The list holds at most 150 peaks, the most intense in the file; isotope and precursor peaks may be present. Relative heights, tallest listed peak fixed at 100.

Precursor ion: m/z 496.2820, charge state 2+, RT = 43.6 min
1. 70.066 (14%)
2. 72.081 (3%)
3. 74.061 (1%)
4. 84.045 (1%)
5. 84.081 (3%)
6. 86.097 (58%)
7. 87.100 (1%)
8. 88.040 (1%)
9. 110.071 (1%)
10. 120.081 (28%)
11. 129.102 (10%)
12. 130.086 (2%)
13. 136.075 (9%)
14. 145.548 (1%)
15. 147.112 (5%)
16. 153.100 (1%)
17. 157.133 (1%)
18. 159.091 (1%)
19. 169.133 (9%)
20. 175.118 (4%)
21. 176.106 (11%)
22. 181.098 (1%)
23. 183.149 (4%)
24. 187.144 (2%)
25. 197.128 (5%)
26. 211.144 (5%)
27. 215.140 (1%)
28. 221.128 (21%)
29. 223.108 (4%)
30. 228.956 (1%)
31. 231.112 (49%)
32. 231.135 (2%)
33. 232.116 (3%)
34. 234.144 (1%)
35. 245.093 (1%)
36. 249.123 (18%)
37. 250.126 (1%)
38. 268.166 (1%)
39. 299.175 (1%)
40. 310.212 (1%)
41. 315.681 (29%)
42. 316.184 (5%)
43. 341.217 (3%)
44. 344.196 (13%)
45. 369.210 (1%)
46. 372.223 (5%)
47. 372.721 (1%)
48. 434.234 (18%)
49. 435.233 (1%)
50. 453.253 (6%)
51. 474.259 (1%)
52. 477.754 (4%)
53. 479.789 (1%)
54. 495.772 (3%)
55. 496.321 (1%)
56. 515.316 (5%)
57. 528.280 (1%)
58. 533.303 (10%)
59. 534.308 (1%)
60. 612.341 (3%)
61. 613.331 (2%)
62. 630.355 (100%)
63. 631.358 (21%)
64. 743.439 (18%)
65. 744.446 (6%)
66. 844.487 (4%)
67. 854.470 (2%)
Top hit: FTLPVGTTR (almost certain, 99%)
Mods: none; Chemical formula: C45H74N12O13; Theoretical neutral mass: 990.5498 Da; Matched intensity: 84%; Bonds covered: 6 of 8; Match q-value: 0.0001; Source protein: RQC trigger complex helicase SLH1 (SLH1, P53327); Protein's organism: Saccharomyces cerevisiae; Precursor neutral mass: 990.549 Da; Residues the ladder does not order: G6-T8
What each peak is: imm P = 70.07, imm V = 72.08, imm T = 74.06, imm L/I = 86.10, imm L/I 13C = 87.10, imm F = 120.08, PV-CO internal = 169.13, y1 = 175.12, LP-CO internal = 183.15, TL-CO internal = 187.14, PV internal = 197.13, LP internal = 211.14, TL internal = 215.14, a2 = 221.13, b2-H2O = 231.11, b2-H2O 13C = 232.12, b2 = 249.12, b2 13C = 250.13, LPV internal = 310.21, y6^2 = 315.68, y6^2 13C = 316.18, b3-H2O = 344.20, y7^2 = 372.22, y7^2 13C = 372.72, y4 = 434.23, y4 13C = 435.23, y5 = 533.30, y5 13C = 534.31, y6-H2O = 612.34, y6-NH3 = 613.33, y6 = 630.36, y6 13C = 631.36, y7 = 743.44, y7 13C = 744.45, y8 = 844.49

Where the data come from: Sampled organism(s): Saccharomyces cerevisiae. The study tests whether N-terminal acetyltransferases NatA, NatB and NatC bind translating ribosomes that make specific sets of proteins, especially mitochondrial precursors for NatC. Protein A-tagged catalytic subunits (Ard1p, Nat3p, Mak3p) were immunoprecipitated by selective translating ribosome affinity purification, with an untagged strain as control. Co-purified proteins were identified by label-free LC-MS/MS in two independent experiments. Experimental condition: strain: BY4741; material: cells; genotype: NAT3-protein A tagged; treatment: bait Nat3p (NatB); extract: IgG affinity purification of translating ribosomes (sel-TRAP). The digestion used trypsin. Peptides were fragmented with HCD and the spectra were recorded on Q Exactive.